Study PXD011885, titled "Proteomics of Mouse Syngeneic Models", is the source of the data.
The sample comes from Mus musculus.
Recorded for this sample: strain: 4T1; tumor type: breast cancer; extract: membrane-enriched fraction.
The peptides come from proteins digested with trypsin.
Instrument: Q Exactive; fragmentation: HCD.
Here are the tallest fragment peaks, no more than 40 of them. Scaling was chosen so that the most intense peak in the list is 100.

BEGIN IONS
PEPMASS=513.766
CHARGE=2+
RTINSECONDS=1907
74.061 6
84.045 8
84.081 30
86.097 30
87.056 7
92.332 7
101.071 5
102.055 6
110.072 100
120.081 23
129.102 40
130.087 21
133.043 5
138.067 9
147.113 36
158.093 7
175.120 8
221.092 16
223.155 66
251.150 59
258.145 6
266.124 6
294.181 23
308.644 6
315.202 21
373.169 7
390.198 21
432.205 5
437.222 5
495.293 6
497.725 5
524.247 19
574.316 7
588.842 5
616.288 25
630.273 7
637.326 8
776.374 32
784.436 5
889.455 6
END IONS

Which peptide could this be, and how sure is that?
{"HLSDAINEK": "95%"}

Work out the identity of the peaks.
147.11: y1, 390.20: y3, 574.32: y5, 776.37: y7, 889.46: y8, 251.15: b2, 524.25: b5, 637.33: b6, 129.10: y1-H2O, 130.09: y1-NH3, 258.15: y2-H2O, 373.17: y3-NH3, 432.21: b8-NH3++, 223.16: a2, 84.05: imm(E-H2O), 84.08: imm(K-NH3), 86.10: imm(L/I), 87.06: imm(N), 102.06: imm(E), 110.07: imm(H)

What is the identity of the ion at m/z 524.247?
m/z 524.247 represents b5, namely the first 5 residues (HLSDA), charge 1+.

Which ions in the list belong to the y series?
y1, y3, y5, y7 and y8.

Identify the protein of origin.
Mitochondrial inner membrane m-AAA protease component AFG3L2 (Afg3l2, Q8JZQ2), residues 534 to 542.

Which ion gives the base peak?
m/z 110.072 = imm(H); the immonium ion of histidine.